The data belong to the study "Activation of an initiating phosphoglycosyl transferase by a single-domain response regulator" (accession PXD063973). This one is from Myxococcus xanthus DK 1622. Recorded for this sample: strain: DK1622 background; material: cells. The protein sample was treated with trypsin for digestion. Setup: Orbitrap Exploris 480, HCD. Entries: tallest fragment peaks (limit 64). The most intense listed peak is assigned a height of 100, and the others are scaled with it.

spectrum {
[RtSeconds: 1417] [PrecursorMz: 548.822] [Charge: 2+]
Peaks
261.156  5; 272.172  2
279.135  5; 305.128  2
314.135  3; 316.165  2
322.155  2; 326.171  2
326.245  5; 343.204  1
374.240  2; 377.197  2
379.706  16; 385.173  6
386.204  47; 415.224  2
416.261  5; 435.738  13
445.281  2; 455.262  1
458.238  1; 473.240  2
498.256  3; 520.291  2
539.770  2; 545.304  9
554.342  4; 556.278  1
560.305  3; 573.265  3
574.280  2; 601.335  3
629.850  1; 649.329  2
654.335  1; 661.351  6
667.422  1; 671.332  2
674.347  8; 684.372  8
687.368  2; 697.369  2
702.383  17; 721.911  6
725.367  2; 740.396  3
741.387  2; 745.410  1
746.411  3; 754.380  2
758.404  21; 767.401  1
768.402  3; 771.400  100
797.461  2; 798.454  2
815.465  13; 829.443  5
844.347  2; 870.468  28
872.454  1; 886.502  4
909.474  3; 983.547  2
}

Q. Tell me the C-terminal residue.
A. Arginine, written R.

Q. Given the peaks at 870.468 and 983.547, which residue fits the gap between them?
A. The gap equals 113.079 and corresponds to leucine or isoleucine (L/I), which has a residue mass of 113.084.

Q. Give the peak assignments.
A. 771.400 [y7] | 386.204 [y7^2] | 870.468 [y8] | 435.738 [y8^2] | 545.304 [y5] | 674.347 [y6] | 326.245 [b3] | 416.261 [y4] | 754.380 [y7-17] | 326.171 [internal-VPE] | 377.197 [y7-18^2] | 983.547 [y9]

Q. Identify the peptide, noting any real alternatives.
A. LIVPEEGLAR
Estimated confidence: 0.99
Alternatives: none
Likely also present: KPVEFTIAPTDAINK (3+, m/z 548.64): 261.156 [y2] | 374.240 [y3] | 560.305 [y5] | 601.335 [b5] | 661.351 [y6] | 702.383 [b6] | 758.404 [y7] | 815.465 [b7] | 829.443 [y8] | 886.502 [b8]